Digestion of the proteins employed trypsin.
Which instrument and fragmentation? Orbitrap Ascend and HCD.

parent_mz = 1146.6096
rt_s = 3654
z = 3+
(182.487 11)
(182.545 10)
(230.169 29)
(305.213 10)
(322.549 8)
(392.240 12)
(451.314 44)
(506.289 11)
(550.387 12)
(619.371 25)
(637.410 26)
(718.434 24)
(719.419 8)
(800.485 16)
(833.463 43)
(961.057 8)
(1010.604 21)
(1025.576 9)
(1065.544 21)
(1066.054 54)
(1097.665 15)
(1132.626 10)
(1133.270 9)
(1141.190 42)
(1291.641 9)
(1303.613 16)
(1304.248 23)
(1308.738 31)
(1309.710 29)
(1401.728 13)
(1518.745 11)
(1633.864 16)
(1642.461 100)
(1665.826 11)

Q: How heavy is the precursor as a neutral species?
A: Mass (neutral) 3436.807 Da, computed as (m/z − 1.00728) × 3.

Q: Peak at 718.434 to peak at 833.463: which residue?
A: The spacing comes out at 115.029. That corresponds to aspartate (D), residue mass 115.027.

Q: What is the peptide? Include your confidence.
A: {"[+304.2071]-SNLVDNTNQVEVLQRDPNSPLYSVK[+304.2071]": "99%"}

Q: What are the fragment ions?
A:
* 305.213 = tag ion
* 392.240 = b1
* 451.314 = y1
* 506.289 = b2
* 550.387 = y2
* 619.371 = b3
* 637.410 = y3
* 718.434 = b4
* 800.485 = y4
* 833.463 = b5
* 1010.604 = y6
* 1065.544 = b16²⁺
* 1097.665 = y7
* 1308.738 = y9
* 1401.728 = y22-NH3²⁺
* 1518.745 = b11

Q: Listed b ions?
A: b1, b2, b3, b4, b5, b11 and b16.

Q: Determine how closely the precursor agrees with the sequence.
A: Computed m/z 1146.6222, giving -11.0 ppm error.